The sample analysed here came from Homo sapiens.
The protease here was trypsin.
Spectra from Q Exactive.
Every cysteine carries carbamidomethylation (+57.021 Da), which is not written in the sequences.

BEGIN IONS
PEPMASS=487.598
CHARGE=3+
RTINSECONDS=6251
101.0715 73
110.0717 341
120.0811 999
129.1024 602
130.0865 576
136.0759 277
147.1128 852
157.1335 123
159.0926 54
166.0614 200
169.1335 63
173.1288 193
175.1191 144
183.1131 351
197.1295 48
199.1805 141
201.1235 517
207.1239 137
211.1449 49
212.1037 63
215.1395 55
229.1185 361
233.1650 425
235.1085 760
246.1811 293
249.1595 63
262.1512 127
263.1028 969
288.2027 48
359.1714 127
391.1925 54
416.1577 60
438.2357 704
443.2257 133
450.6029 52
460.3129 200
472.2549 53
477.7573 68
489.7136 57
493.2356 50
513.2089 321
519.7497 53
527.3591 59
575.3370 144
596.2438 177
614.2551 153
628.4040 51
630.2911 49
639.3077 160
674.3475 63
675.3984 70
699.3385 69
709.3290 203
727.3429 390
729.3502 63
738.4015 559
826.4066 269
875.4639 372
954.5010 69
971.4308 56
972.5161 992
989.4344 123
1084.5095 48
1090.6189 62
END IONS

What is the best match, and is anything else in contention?
IDFLPHYDTLVK (prob. 99%)

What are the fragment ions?
immonium F 120.0811 | y(8) 972.5161 | int DF 263.1028 | y(1) 147.1128 | int DF-CO 235.1085 | y(7)²⁺ 438.2357 | y(1)-H2O 129.1024 | y(1)-NH3 130.0865 | y(6) 738.4015 | a(2) 201.1235 | int PHYDTL 727.3429 | y(7) 875.4639 | b(2) 229.1185 | immonium H 110.0717 | int PHYD 513.2089 | y(2) 246.1811 | immonium Y 136.0759 | y(4) 460.3129 | int PHYDT 614.2551 | y(5) 575.3370 | y(8)-H2O 954.5010 | y(8)-H2O²⁺ 477.7573 | y(11)²⁺ 674.3475 | int HYD 416.1577 | int TL 215.1395 | int LP 211.1449 | b(9)-H2O 1084.5095 | int TL-H2O 197.1295

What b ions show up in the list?
b2.